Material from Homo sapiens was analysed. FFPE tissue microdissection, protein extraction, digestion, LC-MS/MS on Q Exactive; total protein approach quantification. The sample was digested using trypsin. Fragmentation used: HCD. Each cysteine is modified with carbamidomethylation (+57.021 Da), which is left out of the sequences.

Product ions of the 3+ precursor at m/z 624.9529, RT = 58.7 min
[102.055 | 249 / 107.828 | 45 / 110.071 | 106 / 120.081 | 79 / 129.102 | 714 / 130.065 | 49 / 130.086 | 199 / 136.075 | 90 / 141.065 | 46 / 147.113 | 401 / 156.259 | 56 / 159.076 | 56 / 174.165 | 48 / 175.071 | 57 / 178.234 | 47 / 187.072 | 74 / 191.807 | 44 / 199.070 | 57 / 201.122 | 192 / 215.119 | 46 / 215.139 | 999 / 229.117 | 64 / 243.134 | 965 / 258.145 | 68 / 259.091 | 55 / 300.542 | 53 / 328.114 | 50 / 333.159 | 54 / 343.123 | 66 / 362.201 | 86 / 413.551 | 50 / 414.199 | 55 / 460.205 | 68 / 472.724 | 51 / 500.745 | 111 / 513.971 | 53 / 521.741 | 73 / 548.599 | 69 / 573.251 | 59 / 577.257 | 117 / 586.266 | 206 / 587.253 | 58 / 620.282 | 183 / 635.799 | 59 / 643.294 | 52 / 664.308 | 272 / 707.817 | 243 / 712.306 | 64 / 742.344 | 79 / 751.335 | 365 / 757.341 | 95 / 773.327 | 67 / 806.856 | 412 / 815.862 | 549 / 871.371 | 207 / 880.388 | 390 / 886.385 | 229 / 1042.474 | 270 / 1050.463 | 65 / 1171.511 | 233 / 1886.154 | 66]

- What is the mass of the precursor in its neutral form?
  1871.837 Da, calculated as (m/z − 1.00728) × 3.

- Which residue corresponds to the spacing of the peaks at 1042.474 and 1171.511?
  The interval measures 129.037 and matches glutamate (E), residue mass 129.043.

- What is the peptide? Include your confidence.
  - IEESSGVEGVEHEESQK: 99%

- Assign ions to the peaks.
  {"147.113": "y(1)", "362.201": "y(3)", "620.282": "y(5)", "757.341": "y(6)", "886.385": "y(7)", "1042.474": "y(9)", "521.741": "y(9)^2", "1171.511": "y(10)", "586.266": "y(10)^2", "635.799": "y(11)^2", "664.308": "y(12)^2", "707.817": "y(13)^2", "751.335": "y(14)^2", "815.862": "y(15)^2", "880.388": "y(16)^2", "587.253": "y(16)^3", "243.134": "b(2)", "129.102": "y(1)-H2O", "130.086": "y(1)-NH3", "258.145": "y(2)-NH3", "577.257": "y(10)-H2O^2", "742.344": "y(14)-H2O^2", "806.856": "y(15)-H2O^2", "871.371": "y(16)-H2O^2", "215.139": "a(2)", "159.076": "internal EG-CO", "175.071": "internal SS", "187.072": "internal EG", "201.122": "internal VE-CO", "229.117": "internal VE", "259.091": "internal EE", "102.055": "imm E", "110.071": "imm H"}